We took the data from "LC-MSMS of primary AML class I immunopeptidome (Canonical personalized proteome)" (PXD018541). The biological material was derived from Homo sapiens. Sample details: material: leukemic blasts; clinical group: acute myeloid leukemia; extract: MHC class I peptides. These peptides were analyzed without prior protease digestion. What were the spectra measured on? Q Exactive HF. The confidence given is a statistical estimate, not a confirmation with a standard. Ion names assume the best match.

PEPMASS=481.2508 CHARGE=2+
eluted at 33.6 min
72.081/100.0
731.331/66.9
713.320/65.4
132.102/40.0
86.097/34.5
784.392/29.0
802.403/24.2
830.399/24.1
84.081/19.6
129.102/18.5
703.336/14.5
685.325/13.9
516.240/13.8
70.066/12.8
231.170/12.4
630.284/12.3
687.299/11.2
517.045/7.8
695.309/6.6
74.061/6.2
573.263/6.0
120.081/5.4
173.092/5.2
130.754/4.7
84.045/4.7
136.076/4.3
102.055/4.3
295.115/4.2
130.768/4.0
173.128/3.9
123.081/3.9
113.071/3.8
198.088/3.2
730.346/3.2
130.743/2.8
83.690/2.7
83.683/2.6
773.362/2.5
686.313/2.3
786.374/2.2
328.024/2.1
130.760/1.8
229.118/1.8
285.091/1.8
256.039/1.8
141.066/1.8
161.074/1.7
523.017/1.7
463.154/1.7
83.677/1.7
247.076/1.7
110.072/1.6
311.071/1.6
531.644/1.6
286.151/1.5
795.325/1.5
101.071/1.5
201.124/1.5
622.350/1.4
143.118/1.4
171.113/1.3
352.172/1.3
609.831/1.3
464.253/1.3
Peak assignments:
132.10  y1 +L
231.17  y2 +V
286.15  b2 +RE
516.24  b4 +TE
573.26  b5 +G
630.28  b6 +G
731.33  b7 +T
830.40  b8 +V
713.32  b7-H2O
703.34  a7
802.40  a8
173.13  internal TV-CO
201.12  internal TV
72.08  imm V
74.06  imm T
84.05  imm E-H2O
86.10  imm L/I
102.06  imm E
Best match: RETEGGTVL (0.99)
Calculated monoisotopic mass: 960.4876 Da
Precursor mass error: -0.6 ppm
Bond coverage: 6 of 8
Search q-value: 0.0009
Source protein: Structural maintenance of chromosomes protein 3 (SMC3, Q9UQE7)
Residues: 851-859
Organism: Homo sapiens
Neutral mass: 960.487 Da
Order not shown by the fragments: R1-E2, T3-E4